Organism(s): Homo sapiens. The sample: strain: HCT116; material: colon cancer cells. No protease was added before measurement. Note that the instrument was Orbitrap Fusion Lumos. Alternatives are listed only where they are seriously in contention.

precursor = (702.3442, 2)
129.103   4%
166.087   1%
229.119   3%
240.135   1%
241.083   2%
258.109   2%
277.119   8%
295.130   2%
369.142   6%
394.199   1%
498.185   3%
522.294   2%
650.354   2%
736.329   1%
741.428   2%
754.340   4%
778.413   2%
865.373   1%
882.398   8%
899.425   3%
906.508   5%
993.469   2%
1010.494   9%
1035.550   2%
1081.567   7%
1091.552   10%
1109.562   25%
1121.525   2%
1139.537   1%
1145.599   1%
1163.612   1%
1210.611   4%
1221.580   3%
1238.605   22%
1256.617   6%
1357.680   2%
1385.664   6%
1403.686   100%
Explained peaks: 166.087 y1 +F, 295.130 y2 +E, 394.199 y3 +V, 522.294 y4 +K, 650.354 y5 +Q, 778.413 y6 +Q, 906.508 y7 +K, 1035.550 y8 +E, 1163.612 y9 +Q, 241.083 b2 +[Gln->pyro-Glu]-QE, 369.142 b3 +Q, 498.185 b4 +E, 754.340 b6 +KQ, 882.398 b7 +Q, 1010.494 b8 +K, 1109.562 b9 +V, 1238.605 b10 +E, 277.119 y2-18, 1145.599 y9-18, 736.329 b6-18, 865.373 b7-17, 993.469 b8-17, 1091.552 b9-18, 1221.580 b10-17, 1081.567 a9, 1210.611 a10, 1403.686 prec, 229.119 int VE, 258.109 int EQ
Assignment: [Gln->pyro-Glu]-QEQEKQQKVEF (99%)
Elemental formula: C61H94N16O22; Precursor error: +0.7 ppm; Intensity explained: 90%; Source protein: Sperm-associated antigen 7 (SPAG7, O75391); Location: 38-48; Protein's organism: Homo sapiens